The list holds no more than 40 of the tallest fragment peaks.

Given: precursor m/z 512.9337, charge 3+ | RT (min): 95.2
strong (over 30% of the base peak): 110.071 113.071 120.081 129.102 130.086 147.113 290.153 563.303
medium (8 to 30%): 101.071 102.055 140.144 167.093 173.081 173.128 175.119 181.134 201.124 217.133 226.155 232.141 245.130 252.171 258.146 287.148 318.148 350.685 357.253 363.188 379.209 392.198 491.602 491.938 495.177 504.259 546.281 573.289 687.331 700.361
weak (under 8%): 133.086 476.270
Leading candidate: [Carbamidomethyl]-M[Oxidation]IKPFFHSLSEK
Chance of being right: 60%
Other candidates: something unlisted (40%)
Measured neutral mass: 1535.779 Da
Marked peaks:
129.10: y1-H2O
110.07: H immonium
290.15: a2
130.09: y1-NH3
120.08: F immonium
147.11: y1
563.30: y5
226.16: internal KP
546.28: y9++
363.19: y3
245.13: internal PF
700.36: y6
258.15: y2-H2O
217.13: internal PF-CO
491.94: precursor-CH4SO+++ iso1
173.13: internal SL-CO
491.60: precursor-CH4SO+++
102.06: E immonium
350.69: y6++
687.33: b11-NH3++
318.15: b2
201.12: internal SL
392.20: internal PFF
476.27: y4

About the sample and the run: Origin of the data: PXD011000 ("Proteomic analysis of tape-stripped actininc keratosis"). Taxonomy: Homo sapiens. Conditions of this sample: material: skin stratum corneum (tape strip); clinical group: normal skin. The digesting enzyme was trypsin. MS instrument: Q Exactive | fragmentation: HCD.